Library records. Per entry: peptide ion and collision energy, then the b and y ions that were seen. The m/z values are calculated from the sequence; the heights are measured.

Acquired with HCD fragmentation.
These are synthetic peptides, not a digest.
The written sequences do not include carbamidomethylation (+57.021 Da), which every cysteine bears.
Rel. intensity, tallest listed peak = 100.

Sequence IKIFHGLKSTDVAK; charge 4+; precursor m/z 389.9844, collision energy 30
```text
147.1128 (100) "y1"
218.1499 (64) "y2"
242.1863 (15) "b2"
310.6661 (1) "y6++"
317.2183 (40) "y3"
320.2025 (2) "b5++"
348.7132 (5) "b6++"
352.5330 (13) "y10+++"
355.2704 (3) "b3"
374.7136 (14) "y7++"
401.5558 (10) "y11+++"
414.2398 (5) "b11+++"
431.2556 (8) "y8++"
432.2453 (25) "y4"
439.2505 (21) "y12+++"
459.7664 (24) "y9++"
470.9417 (7) "b13+++"
481.9488 (34) "y13+++"
528.2958 (72) "y10++"
533.2930 (16) "y5"
601.8300 (56) "y11++"
620.3250 (47) "y6"
620.8561 (7) "b11++"
658.3721 (33) "y12++"
670.3903 (4) "b12++"
696.4191 (17) "b6"
705.9088 (3) "b13++"
748.4199 (17) "y7"
809.5032 (2) "b7"
861.5040 (4) "y8"
918.5255 (18) "y9"
1055.5844 (3) "y10"
```

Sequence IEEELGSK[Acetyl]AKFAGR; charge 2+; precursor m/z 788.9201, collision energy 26
```text
175.1190 (5) "y1"
232.1404 (8) "y2"
243.1339 (41) "b2"
303.1775 (14) "y3"
372.1765 (21) "b3"
450.2459 (32) "y4"
482.2722 (18) "y9++"
501.2191 (29) "b4"
538.8142 (26) "y10++"
578.3409 (17) "y5"
603.3355 (27) "y11++"
614.3032 (16) "b5"
649.3780 (25) "y6"
667.8568 (81) "y12++"
732.3781 (44) "y13++"
819.4835 (19) "y7"
906.5156 (22) "y8"
963.5370 (100) "y9"
1076.6211 (33) "y10"
1205.6637 (14) "y11"
1274.6627 (5) "b11"
1334.7063 (27) "y12"
1345.6998 (6) "b12"
1402.7213 (5) "b13"
```

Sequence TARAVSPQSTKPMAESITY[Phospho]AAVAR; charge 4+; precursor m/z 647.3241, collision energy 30
```text
173.0921 (5) "b2"
175.1190 (18) "y1"
246.1561 (13) "y2"
342.1954 (5) "b7++"
345.2245 (16) "y3"
406.2247 (6) "b8++"
416.1917 (64) "y7++"
416.2616 (21) "y4"
472.7337 (21) "y8++"
487.2987 (38) "y5"
499.2987 (16) "b5"
548.2787 (10) "b16+++"
586.3307 (34) "b6"
616.2896 (6) "y11++"
619.6560 (7) "b18+++"
678.3586 (7) "b13++"
713.8772 (11) "b14++"
730.3284 (58) "y6"
778.3985 (24) "b15++"
794.3837 (9) "y14++"
805.4014 (12) "y22+++"
811.4421 (14) "b8"
821.9145 (50) "b16++"
831.3760 (100) "y7"
878.4565 (28) "b17++"
944.4601 (10) "y8"
999.5218 (19) "b10"
```

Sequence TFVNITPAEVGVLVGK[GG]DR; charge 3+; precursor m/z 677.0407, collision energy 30
```text
175.1190 (10) "y1"
249.1234 (62) "b2"
290.1459 (5) "y2"
344.6905 (7) "y5++"
348.1918 (12) "b3"
401.2325 (5) "y6++"
450.7667 (3) "y7++"
462.2347 (11) "b4"
479.2774 (2) "y8++"
532.2838 (9) "y3"
575.3188 (16) "b5"
589.3052 (100) "y4"
593.3329 (5) "y10++"
628.8515 (2) "y11++"
676.3665 (11) "b6"
677.3779 (76) "y12++"
688.3737 (73) "y5"
727.9017 (48) "y13++"
784.4437 (5) "y14++"
801.4577 (58) "y6"
841.4652 (5) "y15++"
844.4564 (4) "b8"
890.9995 (4) "y16++"
900.5261 (12) "y7"
957.5476 (52) "y8"
973.4989 (11) "b9"
1056.6160 (14) "y9"
1129.5887 (11) "b11"
1185.6586 (5) "y10"
1228.6572 (4) "b12"
1256.6957 (2) "y11"
1353.7485 (23) "y12"
1454.7961 (4) "y13"
```